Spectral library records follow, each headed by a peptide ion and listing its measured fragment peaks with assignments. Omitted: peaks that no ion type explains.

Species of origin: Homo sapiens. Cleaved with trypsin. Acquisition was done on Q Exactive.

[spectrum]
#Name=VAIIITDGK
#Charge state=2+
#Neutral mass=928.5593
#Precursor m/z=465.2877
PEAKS
72.081 -- 29 imm V
84.081 -- 8 imm K-NH3
86.097 -- 100 imm L/I
88.040 -- 2 imm D
129.102 -- 20 y_1-H2O
130.087 -- 4 y_1-NH3
143.118 -- 13 a_2
147.113 -- 8 y_1
157.133 -- 2 internal AI-CO
171.113 -- 16 b_2
185.129 -- 2 internal AI
199.072 -- 2 internal TD-H2O
199.180 -- 7 internal II-CO
204.135 -- 7 y_2
217.082 -- 12 internal TD
227.176 -- 4 internal II
284.196 -- 5 b_3
319.162 -- 3 y_3
420.210 -- 5 y_4
533.293 -- 11 y_5
646.376 -- 7 y_6
759.462 -- 3 y_7
830.499 -- 2 y_8
Match probability: 0.90
Next best: IGILITDGK | 0.05

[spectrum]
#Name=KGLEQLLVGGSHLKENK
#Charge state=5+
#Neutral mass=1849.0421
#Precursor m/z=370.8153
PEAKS
129.102 -- 85 y_1-H2O
130.087 -- 17 y_1-NH3
147.113 -- 33 y_1
261.155 -- 15 y_2
299.209 -- 12 b_3
384.721 -- 13 y_6(2+)
410.242 -- 16 b_4-H2O
428.248 -- 30 b_4
456.749 -- 13 y_8(2+)
476.253 -- 22 y_9-H2O(2+)
476.750 -- 24 y_9-NH3(2+)
485.259 -- 100 y_9(2+)
518.295 -- 11 y_4
534.794 -- 27 y_10(2+)
539.284 -- 16 b_5-NH3
556.310 -- 27 b_5
631.378 -- 12 y_5
669.387 -- 17 b_6
Match probability: 0.99

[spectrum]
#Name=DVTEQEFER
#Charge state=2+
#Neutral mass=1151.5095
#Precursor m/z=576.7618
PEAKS
84.045 -- 8 imm E-H2O
88.040 -- 5 a_1
101.071 -- 8 imm Q
102.055 -- 7 imm E
120.081 -- 18 imm F
158.092 -- 4 y_1-NH3
173.128 -- 5 internal VT-CO
175.119 -- 24 y_1
187.107 -- 100 a_2
201.123 -- 4 internal VT
203.102 -- 13 internal TE-CO
213.087 -- 5 internal TE-H2O
215.102 -- 27 b_2
231.097 -- 14 internal TE
240.098 -- 3 internal EQ-H2O
258.108 -- 5 internal EQ
304.161 -- 5 y_2
345.665 -- 3 y_5-H2O(2+)
451.229 -- 10 y_3
580.272 -- 14 y_4
691.304 -- 7 y_5-NH3
708.330 -- 27 y_5
819.362 -- 4 y_6-H2O
837.373 -- 17 y_6
938.420 -- 40 y_7
Match probability: 0.99